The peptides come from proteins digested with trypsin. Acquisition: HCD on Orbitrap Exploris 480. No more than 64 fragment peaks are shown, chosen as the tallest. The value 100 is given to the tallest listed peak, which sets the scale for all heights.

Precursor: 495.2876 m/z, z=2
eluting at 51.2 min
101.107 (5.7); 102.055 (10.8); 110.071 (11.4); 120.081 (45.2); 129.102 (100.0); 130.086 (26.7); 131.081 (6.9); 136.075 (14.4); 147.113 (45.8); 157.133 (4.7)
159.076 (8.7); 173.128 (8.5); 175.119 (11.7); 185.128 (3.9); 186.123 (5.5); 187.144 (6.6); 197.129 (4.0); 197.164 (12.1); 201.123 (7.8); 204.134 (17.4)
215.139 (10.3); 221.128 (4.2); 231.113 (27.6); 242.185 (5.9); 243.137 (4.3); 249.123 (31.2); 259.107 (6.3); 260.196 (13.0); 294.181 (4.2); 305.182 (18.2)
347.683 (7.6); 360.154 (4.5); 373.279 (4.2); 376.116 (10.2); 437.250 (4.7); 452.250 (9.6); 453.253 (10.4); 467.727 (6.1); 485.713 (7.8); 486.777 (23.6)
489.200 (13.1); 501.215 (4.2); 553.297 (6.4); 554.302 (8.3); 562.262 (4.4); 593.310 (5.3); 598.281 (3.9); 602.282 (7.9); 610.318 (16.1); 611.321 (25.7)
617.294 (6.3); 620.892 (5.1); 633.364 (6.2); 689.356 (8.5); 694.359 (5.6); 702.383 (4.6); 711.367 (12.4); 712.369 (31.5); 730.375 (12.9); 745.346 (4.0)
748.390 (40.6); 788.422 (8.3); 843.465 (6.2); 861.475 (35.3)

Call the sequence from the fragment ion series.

The precursor ion (m/z 495.2876, charge 2+) has a neutral mass of 988.561 Da.

The y series goes from the C-terminus, and its starting value is water plus a proton (19.018):
y1 147.113: +128.095 = K
y2 260.196: +113.083 = L/I
y3 373.279: +113.083 = L/I
y5 633.364: +260.085 = possibly E + M
y6 748.390: +115.026 = D
y7 861.475: +113.085 = L/I
From the last y ion to the intact peptide (MH+): 128.09 = K

b ladder, starting at 1.007 for a proton, read from the N-terminus:
b2 242.185: +241.178 = possibly K + L/I
b? 617.294: +375.109 = a gap of unknown composition
b? 730.375: +113.081 = L/I
b? 843.465: +113.090 = L/I
The whole peptide (MH+ - H2O) lies 128.09 above the last b ion, matching K

From these steps alone: KLD[260.085]LLK. I and L are not distinguished.

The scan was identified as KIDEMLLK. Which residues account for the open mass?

Gap 260.085 -> EM (260.083)
Whole peptide: calculated 988.563 Da, measured 988.561.

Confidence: secure
Ion assignments: 147.113 [y1]; 260.196 [y2]; 373.279 [y3]; 633.364 [y5]; 748.390 [y6]; 861.475 [y7]; 242.185 [b2]; 617.294 [b5]; 730.375 [b6]; 843.465 [b7]; 129.102 [y1-18]; 130.086 [y1-17]; 712.369 [b6-18]; 101.107 [a1]; 702.383 [a6]; 486.777 [parent-17(2+)]; 376.116 [internal-DEM]; 489.200 [internal-IDEM]; 102.055 [Imm-E]
Likely interfering peptide: EFTGTFTGK, 2+, precursor 494.24. Ions: 204.134 [y2]; 305.182 [y3]; 452.250 [y4]; 553.297 [y5]; 610.318 [y6]; 711.367 [y7]